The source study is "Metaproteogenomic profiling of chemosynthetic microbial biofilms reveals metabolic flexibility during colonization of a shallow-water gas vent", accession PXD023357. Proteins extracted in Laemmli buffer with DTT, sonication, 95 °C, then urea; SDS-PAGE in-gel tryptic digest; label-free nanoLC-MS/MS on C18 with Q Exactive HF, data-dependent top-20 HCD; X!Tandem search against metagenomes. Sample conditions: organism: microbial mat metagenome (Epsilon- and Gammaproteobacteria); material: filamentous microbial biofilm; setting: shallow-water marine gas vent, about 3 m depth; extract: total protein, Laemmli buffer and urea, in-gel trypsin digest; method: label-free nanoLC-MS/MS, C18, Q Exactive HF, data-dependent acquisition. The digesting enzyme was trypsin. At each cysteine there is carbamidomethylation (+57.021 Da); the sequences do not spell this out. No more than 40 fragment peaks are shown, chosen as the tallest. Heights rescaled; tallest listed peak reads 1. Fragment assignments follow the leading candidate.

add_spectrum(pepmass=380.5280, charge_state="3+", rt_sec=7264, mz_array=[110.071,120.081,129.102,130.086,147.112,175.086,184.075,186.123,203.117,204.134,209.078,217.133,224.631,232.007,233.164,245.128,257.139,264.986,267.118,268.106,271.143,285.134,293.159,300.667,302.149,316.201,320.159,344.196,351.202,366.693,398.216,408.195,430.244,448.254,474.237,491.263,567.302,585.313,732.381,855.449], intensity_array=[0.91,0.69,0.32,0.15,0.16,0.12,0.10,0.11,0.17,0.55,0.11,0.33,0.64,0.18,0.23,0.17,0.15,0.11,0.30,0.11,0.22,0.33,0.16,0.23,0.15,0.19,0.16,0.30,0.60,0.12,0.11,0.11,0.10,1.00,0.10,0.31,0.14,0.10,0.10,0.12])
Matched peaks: 448.254 -> y4; 110.071 -> immonium H; 120.081 -> immonium F; 224.631 -> y4 2+; 351.202 -> y3; 204.134 -> y2; 285.134 -> internal-FH; 217.133 -> internal-PF-CO; 129.102 -> y1-H2O; 491.263 -> b4-CH4SO; 344.196 -> b3-CH4SO; 267.118 -> a2; 245.128 -> internal-PF; 293.159 -> y5 2+; 147.112 -> y1; 302.149 -> internal-PFG; 257.139 -> internal-FH-CO; 130.086 -> y1-NH3; 366.693 -> y6 2+; 408.195 -> b3; 398.216 -> internal-LFH; 186.123 -> y2-H2O; 430.244 -> y4-H2O; 732.381 -> y6; 585.313 -> y5
Sequence: M[+15.9949]FLFHPFGK
Conf.: high
Could also be: none
Mods: oxidation on M1
Chemical formula: C57H78N12O11S
Calculated monoisotopic mass: 1138.5634 Da
Share of listed intensity explained: 78%
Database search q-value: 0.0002
Observed mass: 1138.562 Da